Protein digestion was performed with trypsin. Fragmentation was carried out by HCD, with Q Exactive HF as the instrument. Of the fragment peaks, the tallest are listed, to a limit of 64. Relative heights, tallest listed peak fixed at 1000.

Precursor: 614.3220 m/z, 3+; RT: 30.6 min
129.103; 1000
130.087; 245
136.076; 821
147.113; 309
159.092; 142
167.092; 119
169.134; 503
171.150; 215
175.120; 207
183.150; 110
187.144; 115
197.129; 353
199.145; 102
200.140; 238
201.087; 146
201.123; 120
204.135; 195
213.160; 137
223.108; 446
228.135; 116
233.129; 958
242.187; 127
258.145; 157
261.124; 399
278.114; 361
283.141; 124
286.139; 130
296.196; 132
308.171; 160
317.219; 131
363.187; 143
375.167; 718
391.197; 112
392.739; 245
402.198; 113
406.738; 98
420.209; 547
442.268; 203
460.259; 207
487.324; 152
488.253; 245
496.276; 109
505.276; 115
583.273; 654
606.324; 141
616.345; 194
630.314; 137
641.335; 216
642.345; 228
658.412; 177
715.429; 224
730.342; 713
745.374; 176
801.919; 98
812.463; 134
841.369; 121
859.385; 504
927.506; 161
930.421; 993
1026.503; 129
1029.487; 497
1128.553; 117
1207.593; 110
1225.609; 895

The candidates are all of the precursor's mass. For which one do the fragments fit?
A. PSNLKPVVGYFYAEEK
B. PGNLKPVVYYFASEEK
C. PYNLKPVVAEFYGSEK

PYNLKPVVAEFYGSEK, candidate C. Matched b and y ions by option: 1 for A, 1 for B and 16 for C.

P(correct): 99%
Explained peaks: 147.113 y1, 363.187 y3, 420.209 y4, 583.273 y5, 730.342 y6, 859.385 y7, 930.421 y8, 1029.487 y9, 1128.553 y10, 1225.609 y11, 261.124 b2, 375.167 b3, 488.253 b4, 616.345 b5, 812.463 b7, 406.738 b7^2, 129.103 y1-18, 130.087 y1-17, 258.145 y2-18, 402.198 y4-18, 841.369 y7-18, 1207.593 y11-18, 233.129 a2, 460.259 a4, 169.134 int(PV-28), 171.150 int(VV-28), 197.129 int(PV), 199.145 int(VV), 200.140 int(NL-28), 201.087 int(AE), 228.135 int(NL), 242.187 int(LK), 278.114 int(YN), 296.196 int(PVV), 391.197 int(YNL), 496.276 int(PVVAE), 136.076 immonium Y